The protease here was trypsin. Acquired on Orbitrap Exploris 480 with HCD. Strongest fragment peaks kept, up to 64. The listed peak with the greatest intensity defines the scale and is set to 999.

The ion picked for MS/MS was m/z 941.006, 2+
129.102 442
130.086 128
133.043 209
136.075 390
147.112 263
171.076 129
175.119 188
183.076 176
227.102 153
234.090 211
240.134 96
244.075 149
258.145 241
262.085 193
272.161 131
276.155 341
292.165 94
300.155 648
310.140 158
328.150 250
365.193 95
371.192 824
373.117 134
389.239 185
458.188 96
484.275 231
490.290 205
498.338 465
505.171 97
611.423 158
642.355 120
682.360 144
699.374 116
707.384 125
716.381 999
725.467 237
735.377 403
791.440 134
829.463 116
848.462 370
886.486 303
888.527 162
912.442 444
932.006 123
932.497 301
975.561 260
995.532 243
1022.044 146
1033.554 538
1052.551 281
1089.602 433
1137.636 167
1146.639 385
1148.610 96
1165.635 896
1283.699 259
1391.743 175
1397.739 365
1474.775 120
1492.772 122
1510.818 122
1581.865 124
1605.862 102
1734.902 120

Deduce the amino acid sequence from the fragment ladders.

The precursor appears at m/z 941.006 with charge 2+; its neutral mass is 1879.997 Da.

y ladder as read from the C-terminus, with water plus a proton (19.018) as the base:
y1 147.112: +128.094 = K
y2 276.155: +129.043 = E
y3 389.239: +113.084 = L/I
y4 490.290: +101.051 = T
y6 716.381: +226.091 = possibly E + P
y7 829.463: +113.082 = L/I
y8 886.486: +57.023 = G
y9 1033.554: +147.068 = F
y10 1146.639: +113.085 = L/I
y11 1283.699: +137.060 = H
y12 1397.739: +114.040 = N
y13 1510.818: +113.079 = L/I
y14 1581.865: +71.047 = A
Interval from the last y ion to the full peptide (MH+): 299.14 = a gap that this step does not resolve

b ions: N-terminus first, starting mass one proton (1.007):
b 300.155: +299.148 = possibly L/I + W
b 371.192: +71.037 = A
b 484.275: +113.083 = L/I
b 735.377: +251.102 = possibly H + N
b 848.462: +113.085 = L/I
b 995.532: +147.070 = F
b 1052.551: +57.019 = G
b 1165.635: +113.084 = L/I
b 1492.772: +327.137 = a gap that this step does not resolve
b 1605.862: +113.090 = L/I
b 1734.902: +129.040 = E
Subtracting water and the last b ion from MH+: 128.09 = K

Putting the steps together: [299.148 Da]ALNHLFGL[226.091 Da]TLEK. This is not a full sequence. I and L are not distinguished.

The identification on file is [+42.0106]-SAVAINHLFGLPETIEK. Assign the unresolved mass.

299.148 = [+42.0106]-SAV (calculated 299.148)
226.091 = PE (calculated 226.095)
The whole peptide comes to 1880.004 Da, against 1879.997 measured.

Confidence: confident, 99%
Peaks accounted for: 129.102 y(1)-H2O, 130.086 y(1)-NH3, 147.112 y(1), 183.076 b(2)-H2O, 227.102 PE internal, 258.145 y(2)-H2O, 272.161 a(3), 276.155 y(2), 300.155 b(3), 310.140 PET-H2O internal, 328.150 PET internal, 365.193 INH internal, 371.192 b(4), 389.239 y(3), 484.275 b(5), 490.290 y(4), 642.355 y(11)++, 699.374 y(12)++, 707.384 a(7), 716.381 y(6), 735.377 b(7), 791.440 y(14)++, 829.463 y(7), 848.462 b(8), 886.486 y(8), 932.006 precursor-H2O++, 932.497 precursor-NH3++, 995.532 b(9), 1033.554 y(9), 1052.551 b(10), 1137.636 a(11), 1146.639 y(10), 1148.610 b(11)-NH3, 1165.635 b(11), 1283.699 y(11), 1397.739 y(12), 1474.775 b(14)-H2O, 1492.772 b(14), 1510.818 y(13), 1581.865 y(14), 1605.862 b(15), 1734.902 b(16)